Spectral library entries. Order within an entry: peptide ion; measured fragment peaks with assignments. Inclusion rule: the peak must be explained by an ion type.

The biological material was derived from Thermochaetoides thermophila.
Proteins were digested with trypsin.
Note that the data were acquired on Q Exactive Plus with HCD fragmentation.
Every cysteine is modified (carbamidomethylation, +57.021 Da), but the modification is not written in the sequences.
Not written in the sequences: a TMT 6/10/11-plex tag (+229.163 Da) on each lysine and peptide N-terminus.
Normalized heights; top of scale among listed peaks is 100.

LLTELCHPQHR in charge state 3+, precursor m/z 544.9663
{110.071, 49%} imm H,{133.043, 14%} imm C(cam),
{175.119, 21%} y1,{230.170, 7%} cleaved tag,
{269.148, 10%} y4++,{270.102, 2%} int. CH-CO,
{295.151, 4%} y2-NH3,{298.096, 3%} int. CH,
{312.177, 5%} y2,{337.677, 7%} y5++,
{343.254, 6%} b1,{363.177, 5%} int. HPQ,
{417.693, 4%} y6++,{440.236, 7%} y3,
{456.338, 8%} b2,{474.235, 2%} y7++,
{520.261, 6%} y4-NH3,{537.288, 100%} y4,
{538.961, 2%} parent-H2O+++,{539.374, 3%} b3-H2O,
{548.804, 5%} b7++,{557.385, 10%} b3,
{589.279, 2%} y9++,{658.433, 6%} a4,
{661.363, 3%} b9++,{661.863, 4%} b9++ isotope,
{668.418, 4%} b4-H2O,{674.347, 23%} y5,
{686.428, 48%} b4,{729.888, 2%} b10++,
{771.517, 4%} a5,{799.512, 34%} b5,
{834.377, 14%} y6,{931.548, 12%} a6,
{947.459, 5%} y7,{959.542, 33%} b6,
{1076.506, 2%} y8,{1096.602, 4%} b7,
{1177.550, 2%} y9
Match probability: 0.85
Runners-up: LLTEICHPQHR 0.15

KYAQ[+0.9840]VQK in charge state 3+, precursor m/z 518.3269
{136.076, 22%} imm Y,{230.170, 100%} cleaved tag,
{376.275, 88%} y1,{411.266, 20%} b3++,
{475.787, 43%} b4++,{487.305, 11%} y2-NH3,
{504.333, 38%} y2,{512.321, 9%} parent-H2O+++,
{525.322, 18%} b5++,{603.402, 26%} y3,
{732.446, 18%} y4,{786.453, 10%} y5-NH3,
{803.480, 9%} y5,{950.564, 9%} b4,
{966.541, 12%} y6
Match probability: 0.99

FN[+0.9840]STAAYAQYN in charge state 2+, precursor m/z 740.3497
{120.080, 10%} imm F,{133.060, 16%} y1,
{136.075, 79%} imm Y,{230.170, 83%} cleaved tag,
{279.097, 9%} y2-NH3,{296.123, 18%} y2,
{492.264, 44%} b2,{680.340, 9%} b4,
{751.381, 33%} b5,{822.422, 100%} b6,
{957.485, 11%} a7,{985.481, 34%} b7,
{1056.518, 25%} b8,{1184.578, 15%} b9
Match probability: 0.98

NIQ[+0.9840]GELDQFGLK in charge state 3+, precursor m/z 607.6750
{120.080, 32%} imm F,{187.071, 8%} int. Q[+0.9840]G,
{229.118, 12%} int. LD,{230.169, 19%} cleaved tag,
{244.092, 8%} int. DQ,{344.212, 9%} b1,
{357.176, 5%} int. LDQ,{376.274, 89%} y1,
{429.301, 5%} a2,{457.296, 22%} b2,
{489.359, 22%} y2,{546.380, 100%} y3,
{586.338, 30%} b3,{643.360, 19%} b4,
{693.448, 45%} y4,{744.407, 11%} a5,
{772.402, 96%} b5,{804.481, 14%} y5-NH3,
{821.509, 5%} y5,{857.493, 5%} a6,
{885.485, 27%} b6,{936.532, 4%} y6,
{1000.511, 39%} b7,{1128.572, 21%} b8
Match probability: 0.99